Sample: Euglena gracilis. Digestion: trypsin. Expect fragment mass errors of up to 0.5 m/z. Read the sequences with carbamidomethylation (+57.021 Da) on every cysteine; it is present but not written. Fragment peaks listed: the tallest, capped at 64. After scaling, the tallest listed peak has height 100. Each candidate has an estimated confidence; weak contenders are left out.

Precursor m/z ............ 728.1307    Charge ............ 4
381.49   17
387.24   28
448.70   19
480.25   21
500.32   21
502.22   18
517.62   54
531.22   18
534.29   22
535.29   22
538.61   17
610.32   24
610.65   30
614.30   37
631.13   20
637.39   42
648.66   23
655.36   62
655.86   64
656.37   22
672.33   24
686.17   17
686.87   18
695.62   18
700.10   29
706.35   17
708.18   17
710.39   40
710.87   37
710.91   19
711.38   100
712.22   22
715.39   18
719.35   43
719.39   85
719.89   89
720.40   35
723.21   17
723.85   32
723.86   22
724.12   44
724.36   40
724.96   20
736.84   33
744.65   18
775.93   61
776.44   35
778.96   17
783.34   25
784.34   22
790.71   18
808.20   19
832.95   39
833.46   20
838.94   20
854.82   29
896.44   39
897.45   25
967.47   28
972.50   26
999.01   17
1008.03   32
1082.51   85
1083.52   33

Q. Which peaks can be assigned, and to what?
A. y3 387.24, y4 500.32, y5 637.39, y12^2 775.93, y13^2 832.95, y15^2 972.50, y16^2 1008.03, b7 783.34, b8 896.44, b8^2 448.70, b9 967.47, b10 1082.51, b13^2 736.84, precursor-18^4 723.85, b8 M+1 897.45, b10 M+1 1083.52

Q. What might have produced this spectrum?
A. [-17.0265]-QLEDGRTLADYNIQK[+114.0429]ESTLHLVLR, probability 99%